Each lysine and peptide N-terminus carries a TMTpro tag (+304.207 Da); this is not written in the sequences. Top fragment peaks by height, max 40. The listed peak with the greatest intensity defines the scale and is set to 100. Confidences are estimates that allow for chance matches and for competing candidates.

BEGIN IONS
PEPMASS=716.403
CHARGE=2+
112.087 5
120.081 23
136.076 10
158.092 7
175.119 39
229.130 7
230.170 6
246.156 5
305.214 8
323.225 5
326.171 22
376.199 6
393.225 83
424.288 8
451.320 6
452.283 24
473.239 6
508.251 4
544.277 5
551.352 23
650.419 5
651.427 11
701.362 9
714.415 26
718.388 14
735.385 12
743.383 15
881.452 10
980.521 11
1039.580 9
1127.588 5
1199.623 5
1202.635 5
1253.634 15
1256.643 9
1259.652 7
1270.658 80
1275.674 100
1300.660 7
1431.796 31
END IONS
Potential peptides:
* FVYPLDFAR	99%
Mods: only the fixed ones | Elemental formula: C64[13C]7H103N13[15N]2O16 | Intensity explained: 58% | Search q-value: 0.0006 | Peptide ends: one end was not made by the enzyme
Labelled peaks:
112.087  immonium R-NH3
120.081  immonium F
136.076  immonium Y
158.092  y(1)-NH3
175.119  y(1)
229.130  y(2)-NH3
246.156  y(2)
305.214  cleaved tag
326.171  int(PLD)
376.199  y(3)-NH3
393.225  y(3)
424.288  a(1)
452.283  b(1)
473.239  int(PLDF)
508.251  y(4)
544.277  int(PLDFA)
551.352  b(2)
701.362  y(6)-NH3
714.415  b(3)
718.388  y(6)
881.452  y(7)
980.521  y(8)
1039.580  b(6)
1431.796  precursor

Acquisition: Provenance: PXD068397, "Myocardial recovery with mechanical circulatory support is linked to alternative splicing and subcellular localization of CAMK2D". Derived from Homo sapiens. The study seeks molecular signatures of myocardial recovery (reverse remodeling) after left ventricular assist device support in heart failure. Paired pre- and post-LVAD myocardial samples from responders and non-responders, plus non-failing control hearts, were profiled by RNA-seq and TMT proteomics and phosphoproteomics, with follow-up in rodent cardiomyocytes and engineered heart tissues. Digest: trypsin. Instrument | Q Exactive HF-X. Fragments with a clear isotope pattern were recalculated as singly charged ions.